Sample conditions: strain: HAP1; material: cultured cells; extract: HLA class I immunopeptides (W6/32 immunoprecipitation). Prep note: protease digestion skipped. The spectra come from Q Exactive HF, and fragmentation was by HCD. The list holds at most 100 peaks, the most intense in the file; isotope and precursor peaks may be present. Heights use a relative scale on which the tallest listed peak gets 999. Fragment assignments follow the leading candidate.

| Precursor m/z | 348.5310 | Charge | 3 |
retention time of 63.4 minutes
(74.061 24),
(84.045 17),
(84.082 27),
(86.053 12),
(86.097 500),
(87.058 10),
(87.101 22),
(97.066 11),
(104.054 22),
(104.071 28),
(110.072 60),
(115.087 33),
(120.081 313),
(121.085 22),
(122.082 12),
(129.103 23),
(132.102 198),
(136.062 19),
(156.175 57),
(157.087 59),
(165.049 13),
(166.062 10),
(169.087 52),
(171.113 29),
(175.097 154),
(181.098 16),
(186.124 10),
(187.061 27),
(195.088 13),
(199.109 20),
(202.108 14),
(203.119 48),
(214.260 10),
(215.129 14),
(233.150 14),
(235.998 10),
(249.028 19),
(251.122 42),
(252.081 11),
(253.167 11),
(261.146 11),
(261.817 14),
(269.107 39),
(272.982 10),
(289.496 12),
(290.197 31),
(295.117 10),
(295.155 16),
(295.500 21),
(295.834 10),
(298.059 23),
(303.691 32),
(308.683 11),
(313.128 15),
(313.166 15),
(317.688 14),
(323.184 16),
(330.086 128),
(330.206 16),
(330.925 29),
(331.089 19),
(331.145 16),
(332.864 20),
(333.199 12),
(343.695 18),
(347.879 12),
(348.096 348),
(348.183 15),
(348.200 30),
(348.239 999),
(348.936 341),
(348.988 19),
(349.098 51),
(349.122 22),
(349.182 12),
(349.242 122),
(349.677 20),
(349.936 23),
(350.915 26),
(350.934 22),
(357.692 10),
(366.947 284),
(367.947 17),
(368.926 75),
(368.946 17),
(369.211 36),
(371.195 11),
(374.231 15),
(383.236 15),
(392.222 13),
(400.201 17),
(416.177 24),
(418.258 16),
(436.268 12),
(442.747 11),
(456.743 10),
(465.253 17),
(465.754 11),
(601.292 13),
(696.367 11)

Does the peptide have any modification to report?
Modifications to report: none.

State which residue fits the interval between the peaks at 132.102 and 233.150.
The residue mass of threonine (T) is 101.048, which matches the gap of 101.048.

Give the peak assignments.
74.06 is immonium T | 84.08 is immonium K-NH3 | 86.10 is immonium L/I | 87.10 is immonium L/I isotope | 104.05 is immonium M | 110.07 is immonium H | 120.08 is immonium F | 121.09 is immonium F isotope | 132.10 is y1 | 233.15 is y2 | 251.12 is a2 | 323.18 is int(HGK) | 330.21 is y3 | 357.69 is b6 2+ | 374.23 is y7-H2O 2+ | 383.24 is y7 2+ | 416.18 is b3 | 436.27 is int(HGKI) | 456.74 is b8 2+ | 601.29 is b5 | 696.37 is b6-H2O

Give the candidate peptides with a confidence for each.
#1 FMHGKIPTL (0.99)

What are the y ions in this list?
y1, y2, y3 and y7.

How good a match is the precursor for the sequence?
Compared with the calculated m/z (348.5284), the error amounts to +7.5 ppm.

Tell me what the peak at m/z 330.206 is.
The ion y3 gives the peak at m/z 330.206; it corresponds to the last 3 residues (PTL), charge 1+.

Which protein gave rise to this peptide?
Pre-mRNA-processing-splicing factor 8 (PRPF8, Q6P2Q9), residues 1561 to 1569.